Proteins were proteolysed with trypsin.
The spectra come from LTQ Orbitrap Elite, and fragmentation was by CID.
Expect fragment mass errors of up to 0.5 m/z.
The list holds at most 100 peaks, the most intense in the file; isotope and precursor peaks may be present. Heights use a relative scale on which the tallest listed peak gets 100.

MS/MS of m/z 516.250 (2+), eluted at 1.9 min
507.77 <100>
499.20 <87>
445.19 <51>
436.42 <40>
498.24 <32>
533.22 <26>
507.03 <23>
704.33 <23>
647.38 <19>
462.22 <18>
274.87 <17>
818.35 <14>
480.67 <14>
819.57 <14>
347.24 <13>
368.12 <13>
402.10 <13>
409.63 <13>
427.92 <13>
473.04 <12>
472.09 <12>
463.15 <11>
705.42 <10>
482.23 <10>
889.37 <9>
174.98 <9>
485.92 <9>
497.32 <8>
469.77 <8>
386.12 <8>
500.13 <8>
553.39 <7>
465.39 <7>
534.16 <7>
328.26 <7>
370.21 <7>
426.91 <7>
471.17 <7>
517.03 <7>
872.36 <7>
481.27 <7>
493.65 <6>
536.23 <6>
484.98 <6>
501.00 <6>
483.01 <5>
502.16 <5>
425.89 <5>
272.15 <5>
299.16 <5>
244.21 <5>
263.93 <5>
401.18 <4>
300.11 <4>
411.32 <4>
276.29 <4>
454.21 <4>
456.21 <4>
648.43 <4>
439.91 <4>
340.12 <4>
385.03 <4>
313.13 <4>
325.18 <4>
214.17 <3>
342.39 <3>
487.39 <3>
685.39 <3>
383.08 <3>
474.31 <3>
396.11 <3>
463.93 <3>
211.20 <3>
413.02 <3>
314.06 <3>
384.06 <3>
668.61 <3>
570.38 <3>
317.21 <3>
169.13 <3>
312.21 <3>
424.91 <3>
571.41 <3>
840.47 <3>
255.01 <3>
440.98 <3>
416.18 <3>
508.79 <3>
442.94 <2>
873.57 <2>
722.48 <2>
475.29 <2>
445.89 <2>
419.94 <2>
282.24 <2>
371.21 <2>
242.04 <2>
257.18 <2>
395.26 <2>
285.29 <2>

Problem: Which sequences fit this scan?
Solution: AAANGNADATR
Match confidence: confident, 99%

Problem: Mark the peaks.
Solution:
mz,ion
499.20,b6
445.19,y9++ or y4-NH3
436.42,y9-H2O++
533.22,y5
507.03,parent-H2O++
704.33,y7
647.38,y6
462.22,y4
818.35,y8
480.67,y10++
347.24,y3
368.12,b5-NH3
409.63,y8++
705.42,y7 M+1
482.23,b6-NH3
889.37,y9
174.98,y1
500.13,b6 M+1
534.16,y5 M+1
872.36,y9-NH3
648.43,y6 M+1
214.17,b3

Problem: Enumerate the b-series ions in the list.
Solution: b3 and b6.

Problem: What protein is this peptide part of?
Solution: Sel1 domain protein repeat-containing protein (BAE27_10060, A0A1E7YLN1), residues 157 to 167.